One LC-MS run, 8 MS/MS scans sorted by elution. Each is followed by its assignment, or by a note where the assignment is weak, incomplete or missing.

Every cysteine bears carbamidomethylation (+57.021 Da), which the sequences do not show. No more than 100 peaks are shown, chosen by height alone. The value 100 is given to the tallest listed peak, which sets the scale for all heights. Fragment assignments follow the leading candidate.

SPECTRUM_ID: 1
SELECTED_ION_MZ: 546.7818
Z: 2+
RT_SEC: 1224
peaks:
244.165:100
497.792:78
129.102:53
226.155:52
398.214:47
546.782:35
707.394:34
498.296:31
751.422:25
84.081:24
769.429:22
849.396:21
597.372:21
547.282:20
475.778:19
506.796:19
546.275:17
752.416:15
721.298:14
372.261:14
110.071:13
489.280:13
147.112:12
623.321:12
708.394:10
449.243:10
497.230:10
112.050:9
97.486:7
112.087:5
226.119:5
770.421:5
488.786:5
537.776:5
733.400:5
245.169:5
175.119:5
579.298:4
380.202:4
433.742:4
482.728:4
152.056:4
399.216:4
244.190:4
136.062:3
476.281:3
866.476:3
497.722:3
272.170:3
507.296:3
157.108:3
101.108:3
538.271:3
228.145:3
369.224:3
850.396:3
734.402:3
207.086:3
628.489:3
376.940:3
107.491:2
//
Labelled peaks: 147.112 (y1 +K), 244.165 (y2 +P), 372.261 (y3 +K), 597.372 (y5 +PQ), 228.145 (b2 +RA), 721.298 (b6), 849.396 (b7 +K), 129.102 (y1-H2O), 226.155 (y2-H2O), 398.214 (b4-H3PO4), 623.321 (b6-H3PO4), 751.422 (b7-H3PO4), 497.792 (parent-H3PO4 2+), 537.776 (parent-H2O 2+), 538.271 (parent-NH3 2+), 546.782 (parent 2+), 226.119 (int(PQ)), 84.081 (immonium K-NH3), 101.108 (immonium K), 112.087 (immonium R-NH3), 245.169 (y2 isotope), 399.216 (b4-H3PO4 isotope), 498.296 (parent-H3PO4 2+ isotope), 547.282 (parent 2+ isotope), 850.396 (b7 isotope)
Top hit: RATS[+79.9663]PQKPK, 0.85; alternatively RAT[+79.9663]SPQKPK, 0.10
The peaks do not settle the modification site.
Chemical formula: C43H78N15O16P
Monoisotopic mass: 1091.5489 Da
Matched intensity: 68%
Bond coverage: 5 of 8
Measured neutral mass: 1091.549 Da
Order not fixed by the main ion series: R1-A2, T3-S4, P5-Q6

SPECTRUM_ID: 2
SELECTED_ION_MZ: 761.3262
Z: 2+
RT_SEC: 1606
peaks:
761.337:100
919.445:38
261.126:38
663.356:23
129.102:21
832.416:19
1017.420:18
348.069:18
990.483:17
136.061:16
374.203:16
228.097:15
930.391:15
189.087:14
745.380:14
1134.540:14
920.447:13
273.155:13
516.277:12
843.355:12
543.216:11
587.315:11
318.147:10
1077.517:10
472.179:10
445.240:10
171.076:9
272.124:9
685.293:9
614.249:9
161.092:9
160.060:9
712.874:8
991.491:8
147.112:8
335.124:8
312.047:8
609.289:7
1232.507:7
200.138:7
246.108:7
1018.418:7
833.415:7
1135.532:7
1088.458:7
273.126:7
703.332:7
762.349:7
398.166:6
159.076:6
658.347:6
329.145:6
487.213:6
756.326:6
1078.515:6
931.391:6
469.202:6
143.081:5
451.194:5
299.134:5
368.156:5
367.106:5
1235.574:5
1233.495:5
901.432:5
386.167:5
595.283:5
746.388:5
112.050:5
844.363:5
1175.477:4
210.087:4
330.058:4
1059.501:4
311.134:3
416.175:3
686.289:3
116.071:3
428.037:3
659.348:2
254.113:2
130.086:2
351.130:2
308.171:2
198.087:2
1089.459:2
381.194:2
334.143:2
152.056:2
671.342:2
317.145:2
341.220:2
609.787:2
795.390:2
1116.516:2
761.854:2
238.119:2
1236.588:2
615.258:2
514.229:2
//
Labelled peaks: 147.112 (y1 +K), 472.179 (y4 +TGS[+79.9663]), 543.216 (y5 +A), 614.249 (y6 +A), 685.293 (y7 +A), 756.326 (y8 +A), 843.355 (y9 +S), 930.391 (y10 +S), 1017.420 (y11 +S), 1088.458 (y12 +A), 1175.477 (y13 +S), 1232.507 (y14 +G), 189.087 (b2 +TS), 129.102 (y1-H2O), 130.086 (y1-NH3), 273.155 (y3-H3PO4), 374.203 (y4-H3PO4), 445.240 (y5-H3PO4), 516.277 (y6-H3PO4), 587.315 (y7-H3PO4), 658.347 (y8-H3PO4), 745.380 (y9-H3PO4), 832.416 (y10-H3PO4), 919.445 (y11-H3PO4), 990.483 (y12-H3PO4), 1077.517 (y13-H3PO4), 1134.540 (y14-H3PO4), 1235.574 (y15-H3PO4), 171.076 (b2-H2O), 272.124 (b3-H2O), 329.145 (b4-H2O), 416.175 (b5-H2O), 487.213 (b6-H2O), 161.092 (a2), 143.081 (int(AA)), 159.076 (int(TG)), 228.097 (int(STG-H2O)), 246.108 (int(STG)), 317.145 (int(TGSA)), 659.348 (y8-H3PO4 isotope), 746.388 (y9-H3PO4 isotope), 833.415 (y10-H3PO4 isotope), 844.363 (y9 isotope), 920.447 (y11-H3PO4 isotope), 931.391 (y10 isotope), 991.491 (y12-H3PO4 isotope), 1018.418 (y11 isotope), 1078.515 (y13-H3PO4 isotope), 1089.459 (y12 isotope), 1236.588 (y15-H3PO4 isotope)
Top hit: TSTGSASSSAAAATGS[+79.9663]K, 0.95
Chemical formula: C55H97N18O30P
Monoisotopic mass: 1520.6356 Da
Matched intensity: 55%
Bond coverage: 13 of 16
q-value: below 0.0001
Measured neutral mass: 1520.638 Da
Order not fixed by the main ion series: T1-S2, T14-S16

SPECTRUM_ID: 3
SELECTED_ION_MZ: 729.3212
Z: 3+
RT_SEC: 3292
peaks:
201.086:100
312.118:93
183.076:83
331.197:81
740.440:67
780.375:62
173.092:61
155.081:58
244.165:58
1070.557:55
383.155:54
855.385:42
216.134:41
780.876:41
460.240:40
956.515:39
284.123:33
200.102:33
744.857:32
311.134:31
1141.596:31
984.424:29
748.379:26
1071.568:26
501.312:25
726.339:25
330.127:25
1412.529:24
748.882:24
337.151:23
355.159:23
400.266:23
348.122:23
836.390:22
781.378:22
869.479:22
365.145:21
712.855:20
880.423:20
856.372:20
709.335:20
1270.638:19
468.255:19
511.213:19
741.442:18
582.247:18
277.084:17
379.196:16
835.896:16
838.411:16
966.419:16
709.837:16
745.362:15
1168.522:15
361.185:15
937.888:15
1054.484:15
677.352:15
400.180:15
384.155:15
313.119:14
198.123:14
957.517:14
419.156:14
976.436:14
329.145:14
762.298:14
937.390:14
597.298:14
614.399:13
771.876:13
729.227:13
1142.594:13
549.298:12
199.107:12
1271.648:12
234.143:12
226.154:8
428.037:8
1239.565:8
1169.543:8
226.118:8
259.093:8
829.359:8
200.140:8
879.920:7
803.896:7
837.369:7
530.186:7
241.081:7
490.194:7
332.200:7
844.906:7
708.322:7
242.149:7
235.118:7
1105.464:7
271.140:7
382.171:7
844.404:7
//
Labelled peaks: 244.165 (y2 +PK), 400.266 (y3 +R), 501.312 (y4 +T), 614.399 (y5 +L), 838.411 (y7 +GS[+79.9663]), 1054.484 (y9 +SE), 1168.522 (y10 +N), 1239.565 (y11 +A), 829.359 (y15 2+), 201.086 (b2 +EA), 330.127 (b3 +E), 226.154 (y2-H2O), 740.440 (y7-H3PO4), 869.479 (y8-H3PO4), 956.515 (y9-H3PO4), 1070.557 (y10-H3PO4), 1141.596 (y11-H3PO4), 1270.638 (y12-H3PO4), 709.335 (y13-H3PO4 2+), 744.857 (y14-H3PO4 2+), 780.375 (y15-H3PO4 2+), 844.404 (y16-H3PO4 2+), 879.920 (y17-H3PO4 2+), 984.424 (y18-H2O 2+), 183.076 (b2-H2O), 312.118 (b3-H2O), 383.155 (b4-H2O), 511.213 (b5-H2O), 582.247 (b6-H2O), 173.092 (a2), 200.102 (int(AQ)), 271.140 (int(AQA)), 277.084 (int(M[+15.9949]E)), 311.134 (int(EAQ-H2O)), 329.145 (int(EAQ)), 348.122 (int(AM[+15.9949]E)), 400.180 (int(AEAQ)), 419.156 (int(AAM[+15.9949]E)), 313.119 (b3-H2O isotope), 384.155 (b4-H2O isotope), 709.837 (y13-H3PO4 2+ isotope), 741.442 (y7-H3PO4 isotope), 745.362 (y14-H3PO4 2+ isotope), 780.876 (y15-H3PO4 2+ isotope), 781.378 (y15-H3PO4 2+ 2nd isotope), 844.906 (y16-H3PO4 2+ isotope), 957.517 (y9-H3PO4 isotope), 1071.568 (y10-H3PO4 isotope), 1142.594 (y11-H3PO4 isotope), 1271.648 (y12-H3PO4 isotope)
Top hit: EAEAQAAM[+15.9949]EANSEGS[+79.9663]LTRPK, 0.99
Chemical formula: C84H141N26O38PS
Monoisotopic mass: 2184.9358 Da
Matched intensity: 61%
Bond coverage: 11 of 19
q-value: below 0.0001
Measured neutral mass: 2184.942 Da
Order not fixed by the main ion series: E1-A2, A4-Q5, A6-E9, S12-E13, G14-S15, P19-K20

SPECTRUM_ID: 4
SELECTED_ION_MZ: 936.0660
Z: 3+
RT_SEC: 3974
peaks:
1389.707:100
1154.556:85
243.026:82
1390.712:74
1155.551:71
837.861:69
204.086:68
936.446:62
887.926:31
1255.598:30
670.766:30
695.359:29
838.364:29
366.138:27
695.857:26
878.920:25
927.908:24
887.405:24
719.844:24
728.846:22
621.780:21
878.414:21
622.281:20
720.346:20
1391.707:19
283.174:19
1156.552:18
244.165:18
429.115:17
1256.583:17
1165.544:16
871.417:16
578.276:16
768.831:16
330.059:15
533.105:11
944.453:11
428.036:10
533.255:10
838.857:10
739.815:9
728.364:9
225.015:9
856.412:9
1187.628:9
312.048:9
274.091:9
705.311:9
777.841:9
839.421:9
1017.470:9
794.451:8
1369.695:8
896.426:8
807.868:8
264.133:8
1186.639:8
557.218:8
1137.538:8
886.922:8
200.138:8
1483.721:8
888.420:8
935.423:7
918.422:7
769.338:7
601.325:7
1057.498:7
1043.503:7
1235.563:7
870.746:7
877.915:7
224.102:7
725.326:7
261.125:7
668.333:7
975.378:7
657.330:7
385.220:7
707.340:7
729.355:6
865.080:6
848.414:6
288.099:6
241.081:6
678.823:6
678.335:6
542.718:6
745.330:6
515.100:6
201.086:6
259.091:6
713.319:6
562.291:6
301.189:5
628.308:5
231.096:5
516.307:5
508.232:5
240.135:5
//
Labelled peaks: 244.165 (y2 +PK), 301.189 (y3 +G), 657.330 (y7), 728.364 (y8 +A), 856.412 (y10 +GA), 1057.498 (y12 +NS), 1154.556 (y13 +P), 1255.598 (y14 +T), 628.308 (y14 2+), 1483.721 (y16 +DI), 283.174 (y3-H2O), 1137.538 (y13-NH3), 975.378 (b9-H3PO4), 670.766 (b12-H3PO4 2+), 777.841 (b14-H3PO4 2+), 1155.551 (y13 isotope), 1156.552 (y13 2nd isotope)
Top hit: S[+79.9663]RS[+79.9663]HTSEGAHLDITPNSGAAGNNAGPK, 0.35; alternatively S[+79.9663]RSHTS[+79.9663]EGAHLDITPNSGAAGNNAGPK, 0.30; alternatively S[+79.9663]RSHT[+79.9663]SEGAHLDITPNSGAAGNNAGPK, 0.20; alternatively something unlisted, 0.15
The peaks do not settle the modification site.
Measured neutral mass: 2805.176 Da

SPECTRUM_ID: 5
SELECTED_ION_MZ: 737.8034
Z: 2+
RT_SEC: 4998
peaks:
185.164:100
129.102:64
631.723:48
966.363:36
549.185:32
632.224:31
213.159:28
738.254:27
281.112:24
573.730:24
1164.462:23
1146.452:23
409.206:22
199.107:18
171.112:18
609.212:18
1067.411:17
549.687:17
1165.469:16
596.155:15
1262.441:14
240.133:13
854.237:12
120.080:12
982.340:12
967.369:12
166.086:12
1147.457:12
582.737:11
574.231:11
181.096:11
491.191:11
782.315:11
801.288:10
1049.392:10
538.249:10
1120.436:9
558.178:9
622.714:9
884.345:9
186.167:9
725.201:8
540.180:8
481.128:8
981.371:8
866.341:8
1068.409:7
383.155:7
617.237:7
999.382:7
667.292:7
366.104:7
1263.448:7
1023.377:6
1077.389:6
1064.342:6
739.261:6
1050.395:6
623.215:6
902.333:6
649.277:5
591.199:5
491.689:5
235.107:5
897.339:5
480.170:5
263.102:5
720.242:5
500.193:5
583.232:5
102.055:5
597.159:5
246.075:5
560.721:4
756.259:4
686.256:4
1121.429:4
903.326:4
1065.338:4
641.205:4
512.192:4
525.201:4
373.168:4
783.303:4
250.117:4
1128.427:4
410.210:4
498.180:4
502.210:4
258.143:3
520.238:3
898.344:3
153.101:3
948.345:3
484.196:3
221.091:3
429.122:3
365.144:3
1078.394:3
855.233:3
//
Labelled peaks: 166.086 (y1 +F), 281.112 (y2 +D), 409.206 (y3 +K), 538.249 (y4 +E), 667.292 (y5 +E), 782.315 (y6 +D), 897.339 (y7 +D), 1064.342 (y8 +S[+79.9663]), 1262.441 (y10 +PT), 631.723 (y10 2+), 213.159 (b2 +VL), 263.102 (y2-H2O), 520.238 (y4-H2O), 649.277 (y5-H2O), 966.363 (y8-H3PO4), 1067.411 (y9-H3PO4), 1164.462 (y10-H3PO4), 582.737 (y10-H3PO4 2+), 622.714 (y10-H2O 2+), 185.164 (a2), 171.112 (int(PT-CO)), 181.096 (int(PT-H2O)), 199.107 (int(PT)), 240.133 (int(EK-H2O)), 258.143 (int(EK)), 366.104 (int(PTS[+79.9663])), 373.168 (int(EKD)), 481.128 (int(PTS[+79.9663]D)), 502.210 (int(DEEK)), 596.155 (int(PTS[+79.9663]DD)), 725.201 (int(PTS[+79.9663]DDE)), 102.055 (immonium E), 120.080 (immonium F), 186.167 (a2 isotope), 410.210 (y3 isotope), 597.159 (int(PTS[+79.9663]DD) isotope), 623.215 (y10-H2O 2+ isotope), 632.224 (y10 2+ isotope), 898.344 (y7 isotope), 967.369 (y8-H3PO4 isotope), 1065.338 (y8 isotope), 1068.409 (y9-H3PO4 isotope), 1165.469 (y10-H3PO4 isotope), 1263.448 (y10 isotope)
Top hit: VLPTS[+79.9663]DDEEKDF, 0.99
Chemical formula: C60H92N13O28P
Monoisotopic mass: 1473.5912 Da
Matched intensity: 56%
Bond coverage: 9 of 11
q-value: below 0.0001
Measured neutral mass: 1473.592 Da
Order not fixed by the main ion series: V1-L2, P3-T4

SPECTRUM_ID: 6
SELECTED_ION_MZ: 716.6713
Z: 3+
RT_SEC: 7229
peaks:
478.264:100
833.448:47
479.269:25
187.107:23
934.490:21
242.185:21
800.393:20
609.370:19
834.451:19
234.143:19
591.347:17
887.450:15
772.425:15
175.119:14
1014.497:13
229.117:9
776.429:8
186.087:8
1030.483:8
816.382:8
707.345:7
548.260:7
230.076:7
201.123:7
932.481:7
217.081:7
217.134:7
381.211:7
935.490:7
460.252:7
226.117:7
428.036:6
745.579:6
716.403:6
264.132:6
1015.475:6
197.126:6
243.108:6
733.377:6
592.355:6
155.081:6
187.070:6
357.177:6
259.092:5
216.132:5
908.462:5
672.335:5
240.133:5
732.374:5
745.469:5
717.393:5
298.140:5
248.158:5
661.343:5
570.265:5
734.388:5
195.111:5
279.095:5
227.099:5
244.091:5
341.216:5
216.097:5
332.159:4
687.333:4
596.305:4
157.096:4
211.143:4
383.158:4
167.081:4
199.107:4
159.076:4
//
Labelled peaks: 234.143 (y2 +SK), 381.211 (y3 +F), 478.264 (y4 +P), 591.347 (y5 +L), 776.429 (y7 +GQ), 833.448 (y8 +G), 934.490 (y9 +T), 242.185 (b2 +KL), 707.345 (b6), 216.132 (y2-H2O), 460.252 (y4-H2O), 609.370 (b6-H3PO4), 772.425 (b7-H3PO4), 887.450 (b8-H3PO4), 159.076 (int(TG)), 186.087 (int(GQ)), 211.143 (int(LP)), 216.097 (int(TGG)), 217.081 (int(DT)), 230.076 (int(DN)), 243.108 (int(GGQ)), 279.095 (int(YD)), 332.159 (int(PFS)), 479.269 (y4 isotope), 592.355 (y5 isotope), 834.451 (y8 isotope), 935.490 (y9 isotope)
Top hit: KLS[+79.9663]LGQYDNDTGGQLPFSK, 0.99
Chemical formula: C91H143N24O34P
Monoisotopic mass: 2146.9936 Da
Matched intensity: 58%
Bond coverage: 9 of 18
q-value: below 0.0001
Measured neutral mass: 2146.992 Da
Order not fixed by the main ion series: K1-L2, S3-Q6, Y7-D10, G13-Q14, S18-K19

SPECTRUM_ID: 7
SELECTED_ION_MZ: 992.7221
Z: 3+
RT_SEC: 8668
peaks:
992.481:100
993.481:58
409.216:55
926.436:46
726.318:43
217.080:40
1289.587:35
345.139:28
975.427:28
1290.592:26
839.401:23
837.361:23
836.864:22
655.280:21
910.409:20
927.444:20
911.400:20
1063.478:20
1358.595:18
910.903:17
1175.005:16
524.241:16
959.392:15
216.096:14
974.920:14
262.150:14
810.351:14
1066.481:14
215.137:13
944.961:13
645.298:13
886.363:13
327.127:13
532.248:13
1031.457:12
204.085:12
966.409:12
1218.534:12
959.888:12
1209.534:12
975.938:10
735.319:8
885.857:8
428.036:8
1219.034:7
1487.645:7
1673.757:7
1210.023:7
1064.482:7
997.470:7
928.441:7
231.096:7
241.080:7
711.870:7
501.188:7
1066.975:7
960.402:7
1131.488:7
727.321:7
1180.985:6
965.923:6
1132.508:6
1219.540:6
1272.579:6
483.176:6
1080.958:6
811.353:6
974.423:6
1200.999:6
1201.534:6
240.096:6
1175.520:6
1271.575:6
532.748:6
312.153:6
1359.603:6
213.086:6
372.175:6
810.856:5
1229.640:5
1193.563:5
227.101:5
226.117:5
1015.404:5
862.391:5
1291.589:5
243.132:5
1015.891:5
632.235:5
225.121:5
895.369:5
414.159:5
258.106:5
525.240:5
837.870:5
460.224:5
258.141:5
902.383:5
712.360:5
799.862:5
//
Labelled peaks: 262.150 (y2 +SR), 409.216 (y3 +F), 524.241 (y4 +D), 655.280 (y5 +M), 726.318 (y6 +A), 839.401 (y7 +L), 926.436 (y8 +S), 1063.478 (y9 +H), 532.248 (y9 2+), 1289.587 (y11 +PE), 645.298 (y11 2+), 885.857 (y15 2+), 959.392 (y16 2+ +F), 217.080 (b2 +SE), 345.139 (b3 +Q), 1271.575 (y11-H2O), 1272.579 (y11-NH3), 1358.595 (y12-H3PO4), 1487.645 (y13-H3PO4), 836.864 (y15-H3PO4 2+), 910.409 (y16-H3PO4 2+), 974.920 (y17-H3PO4 2+), 1015.404 (y17-NH3 2+), 1031.457 (y18-H3PO4 2+), 327.127 (b3-H2O), 414.159 (b4-H2O), 501.188 (b5-H2O), 632.235 (b6-H2O), 215.137 (int(IE-CO)), 216.096 (int(QS)), 225.121 (int(IE-H2O)), 227.101 (int(PE)), 240.096 (int(EQ-H2O)), 243.132 (int(IE)), 258.106 (int(EQ)), 525.240 (y4 isotope), 532.748 (y9 2+ isotope), 727.321 (y6 isotope), 837.361 (y15-H3PO4 2+ isotope), 837.870 (y15-H3PO4 2+ 2nd isotope), 886.363 (y15 2+ isotope), 910.903 (y16-H3PO4 2+ isotope), 911.400 (y16-H3PO4 2+ 2nd isotope), 927.444 (y8 isotope), 928.441 (y8 2nd isotope), 959.888 (y16 2+ isotope), 975.427 (y17-H3PO4 2+ isotope), 1064.482 (y9 isotope), 1290.592 (y11 isotope), 1291.589 (y11 2nd isotope), 1359.603 (y12-H3PO4 isotope)
Top hit: SEQSSMS[+79.9663]IEFGQES[+79.9663]PEHSLAMDFSR, 0.60; alternatively SEQSS[+79.9663]MSIEFGQES[+79.9663]PEHSLAMDFSR, 0.35
The peaks do not settle the modification site.
Measured neutral mass: 2975.144 Da

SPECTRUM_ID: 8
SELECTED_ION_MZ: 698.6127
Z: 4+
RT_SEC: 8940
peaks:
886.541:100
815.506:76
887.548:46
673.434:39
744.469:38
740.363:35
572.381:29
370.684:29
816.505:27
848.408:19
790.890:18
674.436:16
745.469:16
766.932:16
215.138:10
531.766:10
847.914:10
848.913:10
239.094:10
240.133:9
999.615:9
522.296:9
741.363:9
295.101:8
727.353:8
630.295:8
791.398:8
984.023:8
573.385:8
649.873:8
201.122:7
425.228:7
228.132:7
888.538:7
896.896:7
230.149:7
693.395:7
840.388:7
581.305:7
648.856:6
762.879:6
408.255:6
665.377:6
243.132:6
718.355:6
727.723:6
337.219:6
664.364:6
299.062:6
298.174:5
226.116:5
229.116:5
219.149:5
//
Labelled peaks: 572.381 (y5), 673.434 (y6 +T), 337.219 (y6 2+), 744.469 (y7 +A), 815.506 (y8 +A), 408.255 (y8 2+), 886.541 (y9 +A), 999.615 (y10 +I), 649.873 (y14 2+), 693.395 (y15 2+ +S), 766.932 (y16 2+ +F), 230.149 (b2 +TK), 630.295 (b12 2+), 896.896 (b18 2+), 531.766 (b11-H3PO4 2+), 581.305 (b12-H3PO4 2+), 790.890 (b17-H3PO4 2+), 847.914 (b18-H3PO4 2+), 228.132 (int(NI)), 573.385 (y5 isotope), 674.436 (y6 isotope), 745.469 (y7 isotope), 791.398 (b17-H3PO4 2+ isotope), 816.505 (y8 isotope), 887.548 (y9 isotope)
Top hit: TKEQAS[+79.9663]HLGGAVFSGAGNIAAATGLVKR, 0.80; alternatively T[+79.9663]KEQASHLGGAVFSGAGNIAAATGLVKR, 0.10
The peaks do not settle the modification site.
Measured neutral mass: 2790.422 Da

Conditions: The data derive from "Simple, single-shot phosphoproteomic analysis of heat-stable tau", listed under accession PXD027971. The study covers Macaca mulatta and Rattus norvegicus. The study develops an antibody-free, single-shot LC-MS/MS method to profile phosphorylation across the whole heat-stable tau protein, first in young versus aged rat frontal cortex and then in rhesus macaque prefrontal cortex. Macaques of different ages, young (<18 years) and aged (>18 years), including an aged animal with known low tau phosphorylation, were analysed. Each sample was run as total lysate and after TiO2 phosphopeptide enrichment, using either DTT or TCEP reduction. Experimental condition: material: dorsolateral prefrontal cortex; time: 28.6 years of age; age group: aged; extract: heat-stable fraction, TiO2 phosphopeptide enrichment. Cleaved with trypsin. The instrument in this experiment was Q Exactive.